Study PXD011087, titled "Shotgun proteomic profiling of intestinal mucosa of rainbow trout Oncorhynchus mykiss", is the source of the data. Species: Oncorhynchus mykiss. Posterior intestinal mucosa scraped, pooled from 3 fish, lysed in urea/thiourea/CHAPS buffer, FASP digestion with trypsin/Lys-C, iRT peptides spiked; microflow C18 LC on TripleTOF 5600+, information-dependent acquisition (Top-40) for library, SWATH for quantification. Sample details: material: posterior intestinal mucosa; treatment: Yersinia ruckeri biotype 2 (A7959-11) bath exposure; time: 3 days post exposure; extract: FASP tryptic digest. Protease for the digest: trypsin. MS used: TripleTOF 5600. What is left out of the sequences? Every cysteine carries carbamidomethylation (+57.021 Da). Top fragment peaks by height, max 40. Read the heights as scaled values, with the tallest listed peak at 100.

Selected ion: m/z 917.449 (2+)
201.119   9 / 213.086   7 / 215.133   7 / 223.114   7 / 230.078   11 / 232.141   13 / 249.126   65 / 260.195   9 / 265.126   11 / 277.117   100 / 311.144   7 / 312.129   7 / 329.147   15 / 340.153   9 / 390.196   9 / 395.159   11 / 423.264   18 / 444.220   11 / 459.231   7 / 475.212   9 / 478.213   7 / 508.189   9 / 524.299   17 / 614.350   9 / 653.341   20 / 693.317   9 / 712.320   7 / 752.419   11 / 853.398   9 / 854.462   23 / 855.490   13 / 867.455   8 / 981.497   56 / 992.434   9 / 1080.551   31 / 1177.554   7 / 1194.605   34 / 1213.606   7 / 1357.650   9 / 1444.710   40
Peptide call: FEISYNVNDVETYLK (prob. 99%)
Mods: none
Formula: C84H124N18O28
Share of listed intensity explained: 68%
Backbone bonds with an ion: 12 of 14
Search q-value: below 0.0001
Neutral mass: 1832.883 Da
Residues the ladder does not order: F1-E2, L14-K15
Peak labels: 230.078 (internal ND); 249.126 (a2); 260.195 (y2); 277.117 (b2); 390.196 (b3); 423.264 (y3); 459.231 (b4-H2O); 524.299 (y4); 653.341 (y5); 752.419 (y6); 853.398 (b7); 867.455 (y7); 981.497 (y8); 1080.551 (y9); 1177.554 (y10-NH3); 1194.605 (y10); 1357.650 (y11); 1444.710 (y12)